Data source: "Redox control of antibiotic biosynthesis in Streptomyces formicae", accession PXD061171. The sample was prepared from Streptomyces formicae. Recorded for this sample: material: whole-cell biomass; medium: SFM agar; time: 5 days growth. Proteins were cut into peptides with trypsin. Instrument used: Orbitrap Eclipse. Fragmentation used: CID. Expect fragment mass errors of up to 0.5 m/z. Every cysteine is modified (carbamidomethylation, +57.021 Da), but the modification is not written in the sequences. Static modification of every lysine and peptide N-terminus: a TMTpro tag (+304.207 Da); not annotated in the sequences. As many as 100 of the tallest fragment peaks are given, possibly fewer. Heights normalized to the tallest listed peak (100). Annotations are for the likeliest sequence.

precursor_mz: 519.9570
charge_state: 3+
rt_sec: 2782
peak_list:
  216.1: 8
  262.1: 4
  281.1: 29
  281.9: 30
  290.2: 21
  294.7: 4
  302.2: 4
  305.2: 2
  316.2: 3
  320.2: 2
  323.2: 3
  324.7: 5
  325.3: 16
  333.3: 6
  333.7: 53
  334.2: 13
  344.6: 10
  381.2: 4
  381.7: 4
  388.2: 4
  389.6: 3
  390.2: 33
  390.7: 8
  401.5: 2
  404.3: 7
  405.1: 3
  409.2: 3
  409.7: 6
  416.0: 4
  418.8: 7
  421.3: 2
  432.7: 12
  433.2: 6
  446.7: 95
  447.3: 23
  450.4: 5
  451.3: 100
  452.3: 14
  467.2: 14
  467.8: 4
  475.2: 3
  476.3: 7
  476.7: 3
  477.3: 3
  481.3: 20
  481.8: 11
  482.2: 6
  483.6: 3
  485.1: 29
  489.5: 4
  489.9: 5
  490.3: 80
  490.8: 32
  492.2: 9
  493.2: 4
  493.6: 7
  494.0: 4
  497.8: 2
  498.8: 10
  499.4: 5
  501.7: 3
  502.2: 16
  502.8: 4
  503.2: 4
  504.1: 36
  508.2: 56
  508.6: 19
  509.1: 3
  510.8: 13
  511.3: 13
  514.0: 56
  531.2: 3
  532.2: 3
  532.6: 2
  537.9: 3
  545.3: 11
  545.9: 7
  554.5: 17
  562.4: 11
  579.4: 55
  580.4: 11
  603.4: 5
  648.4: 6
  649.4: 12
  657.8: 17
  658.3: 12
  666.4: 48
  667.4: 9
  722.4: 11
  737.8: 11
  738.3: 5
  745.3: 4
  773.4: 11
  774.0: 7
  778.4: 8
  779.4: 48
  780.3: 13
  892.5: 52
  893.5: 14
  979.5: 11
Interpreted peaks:
290.2 → y2++
333.7 → y3++
390.2 → b4++ or y4++
418.8 → y5++
446.7 → b5++
451.3 → y1
452.3 → y1 isotope
481.3 → b6-H2O++
490.3 → b6++
498.8 → y6++
514.0 → prec-H2O+++
545.3 → b2-NH3 or b7-H2O++
562.4 → b2
579.4 → y2
580.4 → y2 isotope
648.4 → y3-H2O
649.4 → y3-NH3
666.4 → y3
667.4 → y3 isotope
722.4 → b3
779.4 → b4
780.3 → b4 isotope
892.5 → b5
893.5 → b5 isotope
979.5 → b6
Top hit: EQCGLSQK 99%
Modifications: only the fixed ones | Chemical formula: C53[13C]14H114N14[15N]4O21S | Theoretical neutral mass: 1556.8478 Da | Error: +0.9 ppm | Explained intensity: 54% | Bond coverage: 6 of 7 | Source protein: Transcriptional regulator (KY5_7255c, A0A291QLD5) | Position in protein: 18-25 | Organism: Streptomyces formicae | Observed mass: 1556.849 Da | Order not fixed by the main ion series: E1-Q2